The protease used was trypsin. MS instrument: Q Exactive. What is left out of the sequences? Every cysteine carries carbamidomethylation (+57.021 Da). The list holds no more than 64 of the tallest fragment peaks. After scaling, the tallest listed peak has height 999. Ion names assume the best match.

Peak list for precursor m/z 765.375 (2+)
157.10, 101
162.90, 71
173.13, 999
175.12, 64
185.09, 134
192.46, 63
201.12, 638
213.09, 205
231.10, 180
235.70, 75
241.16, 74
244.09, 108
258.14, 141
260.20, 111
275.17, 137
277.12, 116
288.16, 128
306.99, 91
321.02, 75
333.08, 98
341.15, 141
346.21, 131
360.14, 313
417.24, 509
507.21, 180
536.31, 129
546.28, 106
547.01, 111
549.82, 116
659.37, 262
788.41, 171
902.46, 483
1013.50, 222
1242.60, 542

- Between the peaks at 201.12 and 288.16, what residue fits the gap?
  Gap 87.04: serine (S), residue mass 87.03.

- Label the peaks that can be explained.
  157.10 int. SP-28 | 173.13 a2 | 185.09 int. SP | 201.12 b2 | 213.09 int. PD | 244.09 int. DQ | 258.14 y2-17 | 275.17 y2 | 288.16 b3 | 341.15 int. PDQ | 346.21 y3 | 417.24 y4 | 546.28 y5 | 659.37 y6 | 788.41 y7 | 902.46 y8 | 1013.50 y9-17 | 1242.60 y11

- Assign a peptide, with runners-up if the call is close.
  #1 TVSPDQNELEAAQK | 99%